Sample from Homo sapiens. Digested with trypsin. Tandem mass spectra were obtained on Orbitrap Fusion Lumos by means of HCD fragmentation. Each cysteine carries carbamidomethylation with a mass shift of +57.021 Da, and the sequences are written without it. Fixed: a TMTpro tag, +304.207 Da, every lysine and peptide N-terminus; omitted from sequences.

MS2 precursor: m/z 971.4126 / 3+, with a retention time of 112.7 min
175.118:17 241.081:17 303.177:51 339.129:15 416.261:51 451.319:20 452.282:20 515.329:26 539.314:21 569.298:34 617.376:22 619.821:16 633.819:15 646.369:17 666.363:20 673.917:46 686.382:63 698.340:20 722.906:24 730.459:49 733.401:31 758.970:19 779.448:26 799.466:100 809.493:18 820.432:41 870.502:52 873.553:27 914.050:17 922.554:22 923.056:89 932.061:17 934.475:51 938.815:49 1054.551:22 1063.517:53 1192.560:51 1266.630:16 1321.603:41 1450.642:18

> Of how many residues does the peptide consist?
The peptide has 22 residues.

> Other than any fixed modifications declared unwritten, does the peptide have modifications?
Yes, it bears phosphorylation on S6 and phosphorylation on T8.

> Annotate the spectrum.
- y1 +R, 175.12
- y3 +GA, 303.18
- y4 +L, 416.26
- y5 +V, 515.33
- y6 +M, 646.37
- y7 +S, 733.40
- y8 +S, 820.43
- y9 +N, 934.48
- y10 +E, 1063.52
- y11 +E, 1192.56
- y12 +E, 1321.60
- y13 +E, 1450.64
- b1 +F, 452.28
- b2 +S, 539.31
- b3 +F, 686.38
- b4 +L, 799.47
- b5 +A, 870.50
- b7-H3PO4, 1054.55

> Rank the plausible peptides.
  FSFLAS[Phospho]DT[Phospho]EEEEENSSMVLGAR [99%]